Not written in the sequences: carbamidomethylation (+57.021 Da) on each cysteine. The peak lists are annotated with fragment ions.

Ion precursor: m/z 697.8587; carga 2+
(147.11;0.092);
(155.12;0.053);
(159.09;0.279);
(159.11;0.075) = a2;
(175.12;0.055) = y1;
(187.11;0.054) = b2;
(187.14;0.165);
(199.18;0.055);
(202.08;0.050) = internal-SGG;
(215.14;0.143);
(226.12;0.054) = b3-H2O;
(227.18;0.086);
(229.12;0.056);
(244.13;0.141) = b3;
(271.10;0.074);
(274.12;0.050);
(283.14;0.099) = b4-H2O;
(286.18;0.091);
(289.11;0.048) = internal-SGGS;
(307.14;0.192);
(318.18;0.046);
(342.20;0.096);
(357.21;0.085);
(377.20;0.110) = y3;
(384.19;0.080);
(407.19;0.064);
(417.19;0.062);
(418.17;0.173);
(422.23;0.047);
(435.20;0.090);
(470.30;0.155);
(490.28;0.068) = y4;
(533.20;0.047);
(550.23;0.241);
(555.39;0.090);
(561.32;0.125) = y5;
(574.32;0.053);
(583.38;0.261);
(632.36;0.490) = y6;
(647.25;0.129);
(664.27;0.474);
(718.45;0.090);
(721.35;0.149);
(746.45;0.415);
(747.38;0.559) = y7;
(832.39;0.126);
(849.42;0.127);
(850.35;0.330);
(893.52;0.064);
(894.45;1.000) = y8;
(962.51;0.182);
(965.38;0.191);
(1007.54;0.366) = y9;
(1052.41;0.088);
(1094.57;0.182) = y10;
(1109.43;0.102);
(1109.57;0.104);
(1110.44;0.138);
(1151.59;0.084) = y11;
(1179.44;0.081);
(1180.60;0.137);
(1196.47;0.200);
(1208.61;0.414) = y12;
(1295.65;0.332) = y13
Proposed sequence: VSGGSLFDAAIAMR (prob. 99%)
Mods: none | Theoretical neutral mass: 1393.7024 Da | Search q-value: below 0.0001 | Neutral mass: 1393.703 Da | Stretches of unproven order: A12-M13
Probably co-isolated: KDLLLYFSGSDWNDQCK/3 at m/z 697.00, with y1 (147.11), y2 (307.14), b3 (357.21), y3 (435.20), b4 (470.30), y4 (550.23), b5 (583.38), y5 (664.27), b6 (746.45), y6 (850.35), b7 (893.52), y7 (965.38), y8 (1052.41), y9 (1109.43), y10 (1196.47)

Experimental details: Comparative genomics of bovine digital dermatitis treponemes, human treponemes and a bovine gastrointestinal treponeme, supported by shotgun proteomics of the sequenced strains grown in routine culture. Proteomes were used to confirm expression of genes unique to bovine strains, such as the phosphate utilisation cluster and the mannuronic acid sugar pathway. The digestion used trypsin. Measured on Q Exactive.